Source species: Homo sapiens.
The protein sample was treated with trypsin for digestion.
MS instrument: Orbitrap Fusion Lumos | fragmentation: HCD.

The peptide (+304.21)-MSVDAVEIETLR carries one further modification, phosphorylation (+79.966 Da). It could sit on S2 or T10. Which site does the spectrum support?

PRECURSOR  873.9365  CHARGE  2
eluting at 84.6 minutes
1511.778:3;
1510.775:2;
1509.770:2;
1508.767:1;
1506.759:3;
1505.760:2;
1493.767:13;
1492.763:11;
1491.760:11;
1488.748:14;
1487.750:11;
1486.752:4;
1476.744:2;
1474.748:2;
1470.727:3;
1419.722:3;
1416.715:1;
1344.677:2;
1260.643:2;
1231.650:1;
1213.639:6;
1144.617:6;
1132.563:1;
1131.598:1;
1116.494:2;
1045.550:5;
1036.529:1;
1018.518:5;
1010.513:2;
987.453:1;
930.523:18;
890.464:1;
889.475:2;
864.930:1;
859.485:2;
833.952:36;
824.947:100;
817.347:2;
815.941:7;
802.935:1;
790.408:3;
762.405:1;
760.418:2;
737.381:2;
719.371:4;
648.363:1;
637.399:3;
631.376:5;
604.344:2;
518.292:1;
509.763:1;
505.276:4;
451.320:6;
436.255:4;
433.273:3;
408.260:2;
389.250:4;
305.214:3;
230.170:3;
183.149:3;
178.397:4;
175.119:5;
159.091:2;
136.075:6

Take y8 at 930.523, y9 at 1045.550 and y10 at 1144.617: this evidence fits S2 and not T10. The modified site is S2, giving (+304.21)-MS(+79.97)VDAVEIETLR.

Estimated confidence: high
Ions assigned:
175.119: y1
305.214: cleaved tag
389.250: y3
408.260: a1
436.255: b1
505.276: b2-H3PO4
518.292: y4
604.344: b3-H3PO4
631.376: y5
719.371: b4-H3PO4
760.418: y6
790.408: b5-H3PO4
817.347: b4
824.947: precursor-H3PO4++
859.485: y7
864.930: precursor-H2O++
889.475: b6-H3PO4
930.523: y8
987.453: b6
1018.518: b7-H3PO4
1045.550: y9
1116.494: b7
1131.598: b8-H3PO4
1144.617: y10
1213.639: y11-H3PO4
1260.643: b9-H3PO4